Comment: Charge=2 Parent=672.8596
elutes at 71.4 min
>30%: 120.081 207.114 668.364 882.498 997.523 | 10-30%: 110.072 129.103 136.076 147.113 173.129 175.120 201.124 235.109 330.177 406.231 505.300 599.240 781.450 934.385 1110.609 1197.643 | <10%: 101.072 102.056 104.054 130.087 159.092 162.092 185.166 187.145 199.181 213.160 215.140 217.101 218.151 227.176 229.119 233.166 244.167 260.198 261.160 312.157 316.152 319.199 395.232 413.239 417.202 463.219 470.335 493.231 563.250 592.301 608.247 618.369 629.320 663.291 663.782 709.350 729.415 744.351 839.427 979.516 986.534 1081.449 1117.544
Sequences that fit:
1. FSLDTLYVSTAK (confident, 99%)
Mods: none
Formula: C62H97N13O20
Mass error: +5.5 ppm
Share of listed intensity explained: 67%
Bond coverage: 11 of 11
Source protein: Kinetochore-associated protein 1 (KNTC1, P50748)
Species: Homo sapiens
Precursor neutral mass: 1343.705 Da
Residues whose order the peaks leave open: none
Fragment matches: {"imm(F)": 120.081, "y1-H2O": 129.103, "y1-NH3": 130.087, "imm(Y)": 136.076, "y1": 147.113, "int. TL-CO": 187.145, "y2-NH3": 201.124, "a2": 207.114, "int. TL": 215.140, "b2-H2O": 217.101, "y2": 218.151, "int. LD": 229.119, "b2": 235.109, "int. SLD": 316.152, "y3": 319.199, "y4": 406.231, "int. SLDT": 417.202, "b4": 463.219, "int. DTLY": 493.231, "y5": 505.300, "y6": 668.364, "y7": 781.450, "y8": 882.498, "y9-H2O": 979.516, "y9": 997.523, "y10": 1110.609, "y11": 1197.643}

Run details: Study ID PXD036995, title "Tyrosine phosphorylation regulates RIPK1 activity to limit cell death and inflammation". Sampled organism(s): Homo sapiens. Conditions of this sample: strain: HEK293T; material: cells; genotype: overexpression of Flag-tagged human RIPK1; treatment: anti-Flag pull-down of Flag-RIPK1; extract: anti-Flag immunoprecipitate, in-gel tryptic digest. The proteins were cleaved with trypsin. Tandem mass spectra were obtained on Orbitrap Fusion by means of HCD fragmentation.